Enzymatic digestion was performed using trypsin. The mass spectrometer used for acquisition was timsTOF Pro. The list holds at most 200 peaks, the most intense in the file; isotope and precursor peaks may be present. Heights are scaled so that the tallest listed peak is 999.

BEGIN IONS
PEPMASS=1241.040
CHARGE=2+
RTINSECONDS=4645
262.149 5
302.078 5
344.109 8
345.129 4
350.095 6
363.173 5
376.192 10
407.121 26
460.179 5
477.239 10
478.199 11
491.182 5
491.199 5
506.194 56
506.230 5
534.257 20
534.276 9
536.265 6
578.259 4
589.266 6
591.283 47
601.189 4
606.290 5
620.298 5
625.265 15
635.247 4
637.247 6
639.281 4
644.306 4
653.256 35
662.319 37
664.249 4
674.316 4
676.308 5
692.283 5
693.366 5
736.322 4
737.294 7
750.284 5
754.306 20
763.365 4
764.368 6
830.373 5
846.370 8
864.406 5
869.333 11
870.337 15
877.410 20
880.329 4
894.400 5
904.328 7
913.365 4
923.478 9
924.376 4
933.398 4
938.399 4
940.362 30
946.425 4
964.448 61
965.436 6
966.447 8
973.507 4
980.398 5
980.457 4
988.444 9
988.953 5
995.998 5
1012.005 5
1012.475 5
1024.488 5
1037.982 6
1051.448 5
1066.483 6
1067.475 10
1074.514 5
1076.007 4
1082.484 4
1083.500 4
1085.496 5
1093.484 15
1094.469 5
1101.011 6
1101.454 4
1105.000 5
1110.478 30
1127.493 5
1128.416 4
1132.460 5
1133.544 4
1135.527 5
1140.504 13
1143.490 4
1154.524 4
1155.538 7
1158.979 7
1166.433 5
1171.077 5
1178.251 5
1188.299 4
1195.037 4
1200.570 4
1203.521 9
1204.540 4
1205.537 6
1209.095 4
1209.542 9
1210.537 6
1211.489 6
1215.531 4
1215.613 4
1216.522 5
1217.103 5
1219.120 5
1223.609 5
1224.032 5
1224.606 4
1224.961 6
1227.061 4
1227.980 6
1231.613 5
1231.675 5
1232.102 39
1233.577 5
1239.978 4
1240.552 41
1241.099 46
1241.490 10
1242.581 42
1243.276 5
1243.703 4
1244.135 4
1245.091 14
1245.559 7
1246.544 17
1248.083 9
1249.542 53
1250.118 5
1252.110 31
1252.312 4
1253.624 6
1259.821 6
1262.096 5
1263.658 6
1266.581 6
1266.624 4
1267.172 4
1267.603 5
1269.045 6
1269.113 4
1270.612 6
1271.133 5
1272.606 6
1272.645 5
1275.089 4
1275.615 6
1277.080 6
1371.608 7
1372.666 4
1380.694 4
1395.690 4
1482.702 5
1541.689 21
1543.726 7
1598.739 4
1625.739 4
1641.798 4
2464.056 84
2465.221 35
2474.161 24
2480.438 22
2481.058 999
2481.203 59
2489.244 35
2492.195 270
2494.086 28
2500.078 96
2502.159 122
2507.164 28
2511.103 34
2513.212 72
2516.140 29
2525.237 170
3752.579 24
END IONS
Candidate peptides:
- DSM[Oxidation]GVFTDAGLMFESNTAGGTNSR (prob. 99%)
PTMs: oxidation on M3 | Calculated mass: 2480.0584 Da | Intensity explained: 42% | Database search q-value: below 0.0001 | Source protein: Complement C3-like (LOC109052108, A0A9Q9YH83) | Neutral mass: 2480.065 Da
Assignments: 262.149 -> y2, 376.192 -> y3, 477.239 -> y4, 534.257 -> y5, 591.283 -> y6, 662.319 -> y7, 763.365 -> y8, 877.410 -> y9, 964.448 -> y10, 1093.484 -> y11, 1371.608 -> y13, 1541.689 -> y15, 988.444 -> y19^2, 1037.982 -> y20^2, 1066.483 -> y21^2, 350.095 -> b3, 407.121 -> b4, 506.194 -> b5, 653.256 -> b6, 754.306 -> b7, 869.333 -> b8, 940.362 -> b9, 1110.478 -> b11, 644.306 -> y7-H2O, 946.425 -> y10-H2O, 635.247 -> b6-H2O, 933.398 -> b10-CH4SO, 478.199 -> a5, 625.265 -> a6, 1082.484 -> a11, 2481.058 -> parent, 988.953 -> y19^2 isotope